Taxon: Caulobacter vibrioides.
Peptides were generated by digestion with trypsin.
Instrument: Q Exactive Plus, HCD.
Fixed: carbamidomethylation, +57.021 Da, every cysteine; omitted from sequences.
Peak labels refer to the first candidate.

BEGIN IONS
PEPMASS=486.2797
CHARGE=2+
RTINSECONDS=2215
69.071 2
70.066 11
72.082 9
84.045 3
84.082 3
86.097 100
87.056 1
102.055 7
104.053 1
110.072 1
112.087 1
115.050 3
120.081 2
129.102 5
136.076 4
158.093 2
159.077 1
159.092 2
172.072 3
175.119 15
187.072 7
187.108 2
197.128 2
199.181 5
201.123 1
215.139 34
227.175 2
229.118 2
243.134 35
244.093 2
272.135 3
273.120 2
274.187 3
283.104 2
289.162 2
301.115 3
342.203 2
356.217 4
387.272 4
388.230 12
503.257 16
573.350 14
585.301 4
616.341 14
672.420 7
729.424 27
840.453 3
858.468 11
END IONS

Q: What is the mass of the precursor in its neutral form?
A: 970.545 Da = 2 × (m/z − 1.00728).

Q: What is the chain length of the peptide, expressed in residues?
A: Residue count: 8.

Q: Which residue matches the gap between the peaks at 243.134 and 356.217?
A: The gap comes to 113.083. The residue that fits is leucine or isoleucine (L/I), residue mass 113.084.

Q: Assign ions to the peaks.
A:
175.119,y1+ +R
289.162,y2+ +N
388.230,y3+ +V
503.257,y4+ +D
616.341,y5+ +L
729.424,y6+ +L
858.468,y7+ +E
243.134,b2+ +IE
356.217,b3+ +L
158.093,y1-NH3+
272.135,y2-NH3+
840.453,y7-H2O+
215.139,a2+
199.181,internal LL-CO
201.123,internal LD-CO
227.175,internal LL
229.118,internal LD
342.203,internal LLD
72.082,immonium V
84.045,immonium E-H2O
86.097,immonium L/I
87.056,immonium N
102.055,immonium E
112.087,immonium R-NH3

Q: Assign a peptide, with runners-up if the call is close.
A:
* IELLDVNR (0.99)
Probable co-eluting peptide: GGGEVWLVR/2 at m/z 486.77, with b2+ 115.050, b3+ 172.072, y2+ 274.187, b4+ 301.115, y3+ 387.272, y4+ 573.350, y5+ 672.420